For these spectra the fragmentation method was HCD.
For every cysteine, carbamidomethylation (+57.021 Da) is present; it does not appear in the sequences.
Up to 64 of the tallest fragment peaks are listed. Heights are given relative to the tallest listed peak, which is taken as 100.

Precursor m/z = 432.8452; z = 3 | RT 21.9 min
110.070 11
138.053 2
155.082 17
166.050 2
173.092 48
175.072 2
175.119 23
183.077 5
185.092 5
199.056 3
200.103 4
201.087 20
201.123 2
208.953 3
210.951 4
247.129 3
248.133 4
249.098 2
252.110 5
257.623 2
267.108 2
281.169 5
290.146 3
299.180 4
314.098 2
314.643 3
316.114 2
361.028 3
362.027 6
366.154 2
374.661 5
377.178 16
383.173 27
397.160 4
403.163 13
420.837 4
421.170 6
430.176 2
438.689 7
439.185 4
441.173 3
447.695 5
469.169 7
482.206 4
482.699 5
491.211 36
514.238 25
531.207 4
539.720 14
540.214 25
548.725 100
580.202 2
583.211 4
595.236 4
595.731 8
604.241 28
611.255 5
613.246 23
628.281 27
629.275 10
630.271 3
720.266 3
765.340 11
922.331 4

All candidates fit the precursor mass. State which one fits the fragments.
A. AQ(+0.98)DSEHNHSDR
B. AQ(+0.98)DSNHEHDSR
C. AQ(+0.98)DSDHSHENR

Select A (AQ(+0.98)DSEHNHSDR). b and y ions matched: 15 for A, 10 for B and 7 for C.

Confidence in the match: near certain
Identified fragments: 175.12 -> y1 | 290.15 -> y2 | 377.18 -> y3 | 514.24 -> y4 | 257.62 -> y4++ | 628.28 -> y5 | 314.64 -> y5++ | 765.34 -> y6 | 383.17 -> y6++ | 447.70 -> y7++ | 491.21 -> y8++ | 548.73 -> y9++ | 366.15 -> y9+++ | 613.25 -> y10++ | 201.09 -> b2 | 316.11 -> b3 | 611.26 -> y5-NH3 | 374.66 -> y6-NH3++ | 438.69 -> y7-H2O++ | 439.19 -> y7-NH3++ | 482.21 -> y8-H2O++ | 482.70 -> y8-NH3++ | 539.72 -> y9-H2O++ | 540.21 -> y9-NH3++ | 604.24 -> y10-H2O++ | 183.08 -> b2-H2O | 173.09 -> a2 | 249.10 -> int. EH-H2O | 252.11 -> int. HN | 267.11 -> int. EH | 469.17 -> int. DSEH | 110.07 -> imm H